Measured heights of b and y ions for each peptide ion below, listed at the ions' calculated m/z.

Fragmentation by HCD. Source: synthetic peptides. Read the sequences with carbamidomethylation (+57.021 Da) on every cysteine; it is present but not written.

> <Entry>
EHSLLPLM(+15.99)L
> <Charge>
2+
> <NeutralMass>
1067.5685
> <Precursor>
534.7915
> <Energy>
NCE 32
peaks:
132.102: 7 y1
267.109: 23 b2
279.137: 44 y2
339.184: 27 b6^2
354.141: 19 b3
467.225: 32 b4
489.274: 14 y4
580.309: 100 b5
677.362: 14 b6
790.446: 39 b7
END

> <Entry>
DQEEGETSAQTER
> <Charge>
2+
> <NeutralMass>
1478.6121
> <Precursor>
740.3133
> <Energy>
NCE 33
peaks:
175.119: 13 y1
244.093: 99 b2
304.162: 8 y2
373.135: 44 b3
405.209: 15 y3
502.178: 13 b4
533.268: 20 y4
559.199: 10 b5
604.305: 19 y5
691.337: 43 y6
792.385: 70 y7
921.427: 27 y8
978.449: 100 y9
1107.491: 68 y10
1236.534: 53 y11
END

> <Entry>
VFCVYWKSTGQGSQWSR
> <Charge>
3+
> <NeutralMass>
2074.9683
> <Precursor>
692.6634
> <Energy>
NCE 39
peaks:
175.119: 69 y1
247.144: 29 b2
262.151: 22 y2
407.175: 37 b3
448.230: 21 y3
576.289: 13 y4
611.302: 17 y11^2
663.321: 13 y5
720.342: 43 y6
848.401: 13 y7
905.422: 39 y8
915.423: 5 y15^2
1006.470: 39 y9
1093.502: 100 y10
1221.597: 38 y11
1407.676: 17 y12
END

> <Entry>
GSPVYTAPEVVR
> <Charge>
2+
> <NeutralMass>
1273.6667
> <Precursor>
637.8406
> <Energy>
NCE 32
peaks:
145.061: 1 b2
175.119: 6 y1
242.114: 9 b3
274.187: 2 y2
335.698: 1 y6^2
341.182: 9 b4
373.256: 3 y3
467.753: 1 y8^2
502.298: 1 y4
504.245: 3 b5
565.814: 12 y10^2
599.351: 44 y5
605.293: 1 b6
670.388: 29 y6
676.330: 1 b7
771.436: 64 y7
934.499: 100 y8
1033.568: 16 y9
1130.620: 3 y10
END